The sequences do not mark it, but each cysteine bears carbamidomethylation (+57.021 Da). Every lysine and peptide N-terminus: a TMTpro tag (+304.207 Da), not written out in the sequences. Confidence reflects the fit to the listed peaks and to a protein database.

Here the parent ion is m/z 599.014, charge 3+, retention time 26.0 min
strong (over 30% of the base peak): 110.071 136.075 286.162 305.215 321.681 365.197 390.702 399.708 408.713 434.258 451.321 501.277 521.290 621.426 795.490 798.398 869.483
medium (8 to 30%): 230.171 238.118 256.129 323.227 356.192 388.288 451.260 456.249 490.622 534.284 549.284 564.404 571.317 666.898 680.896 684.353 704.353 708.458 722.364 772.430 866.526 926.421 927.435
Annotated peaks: 451.321 is y1 +K; 564.404 is y2 +L; 621.426 is y3 +G; 708.458 is y4 +S; 795.490 is y5 +S; 866.526 is y6 +A; 434.258 is b1 +E; 571.317 is b2 +H; 286.162 is b2++; 321.681 is b3++ +A; 365.197 is b4++ +S; 408.713 is b5++ +S; 356.192 is b4-H2O++; 399.708 is b5-H2O++; 456.249 is b6-H2O++; 110.071 is imm. H; 305.215 is cleaved tag
Match: EHASSLASSGLK - confident, 99%
Modifications: only the fixed ones | Formula: C65[13C]14H133N17[15N]4O25 | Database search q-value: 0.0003 | Source protein: ELKS/Rab6-interacting/CAST family member 1 (ERC1, Q8IUD2) | Taxon: Homo sapiens | Observed mass: 1794.020 Da | Order taken from the database: none

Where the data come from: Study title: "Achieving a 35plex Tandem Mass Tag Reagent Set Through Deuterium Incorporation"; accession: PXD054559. Organism(s): Homo sapiens. Sample details: material: cells. The enzyme used for digestion was trypsin. The fragments were produced by HCD.